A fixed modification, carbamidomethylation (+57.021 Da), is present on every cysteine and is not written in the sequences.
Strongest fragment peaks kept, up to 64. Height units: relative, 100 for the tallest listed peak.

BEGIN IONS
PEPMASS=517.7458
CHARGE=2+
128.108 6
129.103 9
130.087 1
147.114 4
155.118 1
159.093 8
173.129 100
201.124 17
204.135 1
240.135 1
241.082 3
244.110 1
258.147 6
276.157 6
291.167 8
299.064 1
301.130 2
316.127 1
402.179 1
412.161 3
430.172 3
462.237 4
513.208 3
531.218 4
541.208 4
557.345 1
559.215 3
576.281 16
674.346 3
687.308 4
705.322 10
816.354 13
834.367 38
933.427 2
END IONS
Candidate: TVEEGGWEK [very high, 99%]
Chemical formula: C45H67N11O17 | Theoretical neutral mass: 1033.4716 Da | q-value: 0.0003 | Measured neutral mass: 1033.477 Da
Fragment matches:
147.11,y1
276.16,y2
462.24,y3
576.28,y5
705.32,y6
834.37,y7
933.43,y8
201.12,b2
129.10,y1-H2O
130.09,y1-NH3
258.15,y2-H2O
687.31,y6-H2O
816.35,y7-H2O
173.13,a2
244.11,int(GW)
301.13,int(GGW)
430.17,int(EGGW)
159.09,imm W

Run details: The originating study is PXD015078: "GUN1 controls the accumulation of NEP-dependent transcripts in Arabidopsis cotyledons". The material is from Arabidopsis thaliana. Recorded for this sample: strain: Col-0; genotype: wild type; material: seedlings (cotyledons); treatment: none (no lincomycin); time: 6 days after sowing; extract: soluble protein fraction. Cleavage enzyme: trypsin. The instrument used was Q Exactive.